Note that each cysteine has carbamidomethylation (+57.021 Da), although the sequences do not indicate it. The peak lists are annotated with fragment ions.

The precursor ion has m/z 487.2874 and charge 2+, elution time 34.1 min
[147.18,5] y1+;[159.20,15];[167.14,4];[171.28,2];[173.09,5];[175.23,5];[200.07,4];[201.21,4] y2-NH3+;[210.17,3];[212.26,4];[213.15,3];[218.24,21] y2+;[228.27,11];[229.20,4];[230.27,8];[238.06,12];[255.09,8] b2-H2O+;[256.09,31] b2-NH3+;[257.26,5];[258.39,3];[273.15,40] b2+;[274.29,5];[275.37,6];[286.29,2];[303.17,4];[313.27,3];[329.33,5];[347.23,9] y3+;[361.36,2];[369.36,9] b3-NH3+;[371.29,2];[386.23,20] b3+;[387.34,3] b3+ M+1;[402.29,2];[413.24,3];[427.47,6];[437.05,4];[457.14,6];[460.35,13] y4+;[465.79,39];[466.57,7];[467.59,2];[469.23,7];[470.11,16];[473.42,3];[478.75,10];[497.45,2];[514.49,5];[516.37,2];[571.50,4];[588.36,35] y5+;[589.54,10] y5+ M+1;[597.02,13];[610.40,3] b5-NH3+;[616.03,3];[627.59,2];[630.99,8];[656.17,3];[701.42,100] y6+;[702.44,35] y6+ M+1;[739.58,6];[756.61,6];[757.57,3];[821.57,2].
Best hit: TK[Carbamyl]IQLEAK (80%); or [Carbamyl]-TKIQLEAK (10%)

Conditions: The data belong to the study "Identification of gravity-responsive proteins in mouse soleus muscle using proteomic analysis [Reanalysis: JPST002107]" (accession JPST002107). The sample is from Mus musculus. Protease: trypsin. The instrument was LTQ Orbitrap Elite, and the fragmentation method was CID. Fragment masses are of low resolution, good to about 0.5 m/z.